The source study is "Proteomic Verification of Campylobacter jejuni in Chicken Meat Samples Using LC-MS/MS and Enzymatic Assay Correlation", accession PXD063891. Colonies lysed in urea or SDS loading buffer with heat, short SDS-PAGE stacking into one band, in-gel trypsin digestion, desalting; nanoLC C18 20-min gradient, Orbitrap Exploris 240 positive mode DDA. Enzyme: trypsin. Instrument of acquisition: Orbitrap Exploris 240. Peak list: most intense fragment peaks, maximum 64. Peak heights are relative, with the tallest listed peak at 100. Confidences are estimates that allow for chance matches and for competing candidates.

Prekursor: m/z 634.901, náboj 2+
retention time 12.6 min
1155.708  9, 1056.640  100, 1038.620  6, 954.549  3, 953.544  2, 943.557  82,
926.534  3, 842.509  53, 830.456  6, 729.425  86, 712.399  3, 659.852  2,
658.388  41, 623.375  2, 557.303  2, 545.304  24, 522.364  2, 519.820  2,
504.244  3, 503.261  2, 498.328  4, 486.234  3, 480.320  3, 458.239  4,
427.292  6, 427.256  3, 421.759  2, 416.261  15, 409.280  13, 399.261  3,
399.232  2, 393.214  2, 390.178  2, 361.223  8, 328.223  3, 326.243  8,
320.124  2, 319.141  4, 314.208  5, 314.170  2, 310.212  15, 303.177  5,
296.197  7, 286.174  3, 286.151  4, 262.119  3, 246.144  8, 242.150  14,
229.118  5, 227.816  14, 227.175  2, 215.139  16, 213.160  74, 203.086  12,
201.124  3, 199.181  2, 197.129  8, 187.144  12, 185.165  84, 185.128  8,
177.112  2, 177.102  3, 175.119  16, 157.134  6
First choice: IVLTLALELQR
Chance of being right: 0.99
Molecular formula: C58H105N15O16; Intensity explained: 87%; Bonds covered: 10 of 10; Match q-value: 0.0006; Precursor neutral mass: 1267.787 Da; Residues the ladder does not order: none
Fragment assignments: y9 (1056.64), y6 (729.43), a2 (185.17), y8 (943.56), b2 (213.16), y7 (842.51), y5 (658.39), y4 (545.30), LT internal (215.14), y1 (175.12), y3 (416.26), LTL-H2O internal (310.21), LQ internal (242.15), b4-H2O (409.28), LT-CO internal (187.14), y10 (1155.71), LA internal (185.13), b3 (326.24), LT-H2O internal (197.13), VLT-H2O internal (296.20), b4 (427.29), LA-CO internal (157.13), y9-H2O (1038.62), VLT internal (314.21), y2 (303.18), y2-NH3 (286.15), LTL internal (328.22), LTLA internal (399.26), y6-NH3 (712.40), LALE internal (427.26), TLA internal (286.17), y8-NH3 (926.53), y9-H2O 2+ (519.82), y3-NH3 (399.23), ALE internal (314.17), y7 2+ (421.76), b5-H2O (522.36)